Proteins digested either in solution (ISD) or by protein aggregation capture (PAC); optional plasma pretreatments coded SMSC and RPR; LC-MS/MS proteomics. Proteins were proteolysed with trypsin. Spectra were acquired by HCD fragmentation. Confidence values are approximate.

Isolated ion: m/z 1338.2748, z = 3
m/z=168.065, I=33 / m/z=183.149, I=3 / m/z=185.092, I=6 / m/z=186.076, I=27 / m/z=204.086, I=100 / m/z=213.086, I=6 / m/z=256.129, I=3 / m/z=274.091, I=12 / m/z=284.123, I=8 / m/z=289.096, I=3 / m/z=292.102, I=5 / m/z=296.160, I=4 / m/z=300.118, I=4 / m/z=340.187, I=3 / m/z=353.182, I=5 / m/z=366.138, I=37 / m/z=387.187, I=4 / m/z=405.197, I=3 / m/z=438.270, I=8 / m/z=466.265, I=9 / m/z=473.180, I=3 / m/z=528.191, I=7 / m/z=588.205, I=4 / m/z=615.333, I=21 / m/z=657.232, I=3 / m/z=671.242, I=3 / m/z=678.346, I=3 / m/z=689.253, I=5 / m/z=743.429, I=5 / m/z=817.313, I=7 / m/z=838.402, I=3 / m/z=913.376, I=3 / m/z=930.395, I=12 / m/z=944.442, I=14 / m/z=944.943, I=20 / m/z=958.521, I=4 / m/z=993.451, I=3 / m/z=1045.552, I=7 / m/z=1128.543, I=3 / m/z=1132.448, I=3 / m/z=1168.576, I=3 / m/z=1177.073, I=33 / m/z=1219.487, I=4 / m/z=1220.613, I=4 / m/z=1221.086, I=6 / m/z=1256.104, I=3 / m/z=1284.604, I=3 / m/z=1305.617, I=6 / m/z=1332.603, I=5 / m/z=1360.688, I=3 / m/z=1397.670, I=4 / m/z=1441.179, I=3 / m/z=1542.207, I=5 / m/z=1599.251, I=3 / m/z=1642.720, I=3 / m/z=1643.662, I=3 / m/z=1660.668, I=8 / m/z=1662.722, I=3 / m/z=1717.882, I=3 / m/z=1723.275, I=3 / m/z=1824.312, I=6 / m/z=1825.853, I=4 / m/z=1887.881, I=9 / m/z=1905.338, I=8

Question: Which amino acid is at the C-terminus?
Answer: The residue is lysine (K).

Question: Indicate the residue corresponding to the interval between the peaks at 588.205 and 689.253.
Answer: It works out to 101.048, which fits threonine (T) (residue mass 101.048).

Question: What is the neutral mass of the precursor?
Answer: 4011.803 Da, the result of (m/z minus 1.00728) times 3.

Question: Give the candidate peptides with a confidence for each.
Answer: DPSC(cam)QTQISDSPADASPPTGLPDAEDSEVSSQKPIEEK 99%

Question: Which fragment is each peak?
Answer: 185.092 a2+, 213.086 b2+, 256.129 internal-SPA, 284.123 internal-PAD, 296.160 internal-PPT, 300.118 b3+, 340.187 internal-PIE, 353.182 internal-ASPP, 387.187 y3-H2O+, 405.197 y3+, 466.265 internal-PPTGL, 473.180 internal-PSC(cam)Q, 528.191 internal-PDAED, 588.205 b5+, 615.333 y5+, 671.242 b6-H2O+, 689.253 b6+, 743.429 y6+, 817.313 b7+, 838.402 y15++, 913.376 b8-NH3+, 930.395 b8+, 944.442 y17++, 944.943 y17++ isotope, 958.521 y8+, 1045.552 y9+, 1128.543 y21++, 1132.448 b10+, 1177.073 y22++, 1219.487 b11+, 1256.104 y24++, 1332.603 parent-NH3+++, 1360.688 y12+, 1397.670 y27++, 1441.179 y28++, 1542.207 y30++, 1660.668 b16+, 1887.881 y17+